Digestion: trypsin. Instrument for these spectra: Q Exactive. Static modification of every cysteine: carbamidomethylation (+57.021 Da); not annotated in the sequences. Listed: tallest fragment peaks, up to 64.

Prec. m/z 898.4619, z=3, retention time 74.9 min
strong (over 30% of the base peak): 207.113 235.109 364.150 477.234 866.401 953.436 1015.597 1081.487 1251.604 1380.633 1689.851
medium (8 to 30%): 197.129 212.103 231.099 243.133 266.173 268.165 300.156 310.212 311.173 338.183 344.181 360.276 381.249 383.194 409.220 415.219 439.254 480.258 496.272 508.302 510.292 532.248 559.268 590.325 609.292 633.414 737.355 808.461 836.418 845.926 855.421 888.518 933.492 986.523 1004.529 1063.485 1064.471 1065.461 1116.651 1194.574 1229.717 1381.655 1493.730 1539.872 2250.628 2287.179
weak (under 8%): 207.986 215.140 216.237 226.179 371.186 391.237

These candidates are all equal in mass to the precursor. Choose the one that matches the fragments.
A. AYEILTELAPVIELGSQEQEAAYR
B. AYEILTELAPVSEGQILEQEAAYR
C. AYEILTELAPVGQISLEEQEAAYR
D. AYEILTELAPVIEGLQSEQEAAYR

D, i.e. AYEILTELAPVIEGLQSEQEAAYR.

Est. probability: 99%
Fragment assignments: 197.129 = internal-PV; 207.113 = a(2); 215.140 = internal-LT; 231.099 = internal-TE; 235.109 = b(2); 243.133 = internal-EI; 268.165 = internal-APV; 300.156 = internal-IEG; 310.212 = internal-PVI; 338.183 = y(2); 344.181 = internal-LTE; 364.150 = b(3); 381.249 = internal-LAPV; 409.220 = y(3); 415.219 = internal-TELA; 439.254 = internal-PVIE; 477.234 = b(4); 480.258 = y(4); 532.248 = y(9)-H2O++; 590.325 = b(5); 609.292 = y(5); 737.355 = y(6); 836.418 = y(15)-H2O++; 866.401 = y(7); 933.492 = b(8); 953.436 = y(8); 986.523 = b(9)-H2O; 1004.529 = b(9); 1063.485 = y(9)-H2O; 1064.471 = y(9)-NH3; 1081.487 = y(9); 1194.574 = y(10); 1251.604 = y(11); 1380.633 = y(12); 1493.730 = y(13); 1689.851 = y(15)